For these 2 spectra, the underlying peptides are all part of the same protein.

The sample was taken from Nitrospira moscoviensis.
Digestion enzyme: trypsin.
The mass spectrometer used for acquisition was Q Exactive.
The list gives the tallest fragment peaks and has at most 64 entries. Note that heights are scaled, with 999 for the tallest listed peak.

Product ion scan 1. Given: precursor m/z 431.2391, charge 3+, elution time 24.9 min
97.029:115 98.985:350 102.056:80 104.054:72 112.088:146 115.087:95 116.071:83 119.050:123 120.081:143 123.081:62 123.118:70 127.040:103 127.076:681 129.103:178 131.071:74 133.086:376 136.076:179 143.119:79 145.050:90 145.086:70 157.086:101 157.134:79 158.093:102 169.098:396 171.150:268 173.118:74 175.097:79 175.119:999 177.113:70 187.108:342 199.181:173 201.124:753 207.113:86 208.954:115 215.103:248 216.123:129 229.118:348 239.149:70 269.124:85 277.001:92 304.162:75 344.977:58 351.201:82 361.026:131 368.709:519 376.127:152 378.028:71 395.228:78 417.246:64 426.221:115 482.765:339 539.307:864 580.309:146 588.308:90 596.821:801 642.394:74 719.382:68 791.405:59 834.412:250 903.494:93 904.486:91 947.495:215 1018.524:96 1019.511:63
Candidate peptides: {"VDILDRYIER": 0.99}
Assigned peaks: {"175.119": "y1", "539.307": "y8 2+", "596.821": "y9 2+", "201.124": "int(DI-CO)", "368.709": "y5 2+", "229.118": "int(DI)", "187.108": "a2", "482.765": "y7 2+", "834.412": "y6-NH3", "215.103": "b2", "947.495": "y7-NH3", "136.076": "imm(Y)", "580.309": "y4", "112.088": "imm(R-NH3)", "426.221": "y6 2+", "158.093": "y1-NH3", "588.308": "y9-NH3 2+", "102.056": "imm(E)", "304.162": "y2", "719.382": "y5-NH3", "417.246": "y3"}

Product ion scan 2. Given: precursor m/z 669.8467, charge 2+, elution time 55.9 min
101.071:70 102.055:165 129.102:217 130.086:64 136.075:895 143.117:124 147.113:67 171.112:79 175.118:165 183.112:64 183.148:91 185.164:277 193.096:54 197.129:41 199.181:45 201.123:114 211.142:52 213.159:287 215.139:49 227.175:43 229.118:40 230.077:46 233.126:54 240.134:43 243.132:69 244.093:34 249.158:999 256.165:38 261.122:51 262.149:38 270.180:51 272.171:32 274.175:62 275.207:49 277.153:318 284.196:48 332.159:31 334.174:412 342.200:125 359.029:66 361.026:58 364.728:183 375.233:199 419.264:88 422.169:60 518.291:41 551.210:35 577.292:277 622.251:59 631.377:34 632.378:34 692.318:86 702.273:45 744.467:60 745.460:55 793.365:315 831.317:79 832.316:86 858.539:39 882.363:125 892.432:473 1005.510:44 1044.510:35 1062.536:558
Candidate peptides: {"YIGIVTDSDLSR": 0.99}
Assigned peaks: {"249.158": "a2", "136.075": "imm(Y)", "1062.536": "y10", "892.432": "y8", "334.174": "b3", "277.153": "b2", "793.365": "y7", "213.159": "int(IV)", "185.164": "int(IV-CO)", "577.292": "y5", "375.233": "y3", "175.118": "y1", "143.117": "int(IG-CO)", "201.123": "int(VT)", "692.318": "y6", "171.112": "int(IG)", "183.112": "int(VT-H2O)", "270.180": "int(GIV)", "284.196": "int(IGI)", "1005.510": "y9", "229.118": "int(DL)", "262.149": "y2"}

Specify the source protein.
CBS domain-containing protein (NITMOv2_1283, A0A0K2G9R5).

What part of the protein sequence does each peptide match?
VDILDRYIER (40-49), YIGIVTDSDLSR (201-212).

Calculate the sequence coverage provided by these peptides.
22 of its 283 residues (8%).